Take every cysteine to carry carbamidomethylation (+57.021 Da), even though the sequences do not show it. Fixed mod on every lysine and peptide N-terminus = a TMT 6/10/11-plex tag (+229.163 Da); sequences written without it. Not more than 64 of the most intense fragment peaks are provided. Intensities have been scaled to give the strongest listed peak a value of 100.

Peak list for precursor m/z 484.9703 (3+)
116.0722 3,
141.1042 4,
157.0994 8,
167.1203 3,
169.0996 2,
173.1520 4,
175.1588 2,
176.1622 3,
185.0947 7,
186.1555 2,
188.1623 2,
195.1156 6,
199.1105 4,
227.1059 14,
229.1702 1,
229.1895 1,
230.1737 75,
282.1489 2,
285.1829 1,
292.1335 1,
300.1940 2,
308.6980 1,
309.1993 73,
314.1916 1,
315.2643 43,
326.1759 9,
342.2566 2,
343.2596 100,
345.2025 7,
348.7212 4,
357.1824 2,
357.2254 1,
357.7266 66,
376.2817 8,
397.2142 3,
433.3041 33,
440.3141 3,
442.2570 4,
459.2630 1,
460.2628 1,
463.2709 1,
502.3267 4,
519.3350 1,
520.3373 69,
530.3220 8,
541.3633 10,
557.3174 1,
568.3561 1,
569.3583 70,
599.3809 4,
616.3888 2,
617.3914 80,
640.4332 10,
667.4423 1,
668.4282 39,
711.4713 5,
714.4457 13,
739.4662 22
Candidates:
1. IPEVAPPSGK, probability 0.99
Molecular formula: C61[13C]8H115N13[15N]2O18; Calculated mass: 1451.8754 Da; Precursor mass error: +9.4 ppm; Explained intensity: 93%; Bonds covered: 9 of 9; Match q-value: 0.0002; From protein: Glutamate synthase (NADPH), homotetrameric (Dhaf_3501, B8FQ58); Order taken from the database: none
Matched peaks:
- 343.2596: b1
- 617.3914: y4
- 230.1737: cleaved tag
- 309.1993: y4^2+
- 569.3583: b3
- 520.3373: y3
- 357.7266: y5^2+
- 315.2643: a1
- 668.4282: b4
- 433.3041: y2
- 739.4662: b5
- 227.1059: int. PE
- 714.4457: y5
- 640.4332: a4
- 541.3633: a3
- 326.1759: int. PEV
- 376.2817: y1
- 157.0994: int. PS-CO
- 185.0947: int. PS
- 195.1156: int. PP
- 711.4713: a5
- 348.7212: y5-H2O^2+
- 141.1042: int. AP-CO
- 599.3809: y4-H2O
- 502.3267: y3-H2O
- 199.1105: int. PE-CO
- 167.1203: int. PP-CO
- 440.3141: b2
- 397.2142: int. PEVA
- 282.1489: int. PPS
- 300.1940: y4-H2O^2+
- 169.0996: int. AP

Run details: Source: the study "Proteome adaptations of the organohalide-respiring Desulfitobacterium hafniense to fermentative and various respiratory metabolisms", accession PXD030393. Sampled organism(s): Desulfitobacterium hafniense DCB-2. The sample: strain: DCB-2; material: cells; extract: OFF-Gel peptide fraction; fraction: 07. Proteins were proteolysed with trypsin. The mass spectrometer used was Orbitrap Fusion Lumos, with HCD as the fragmentation method.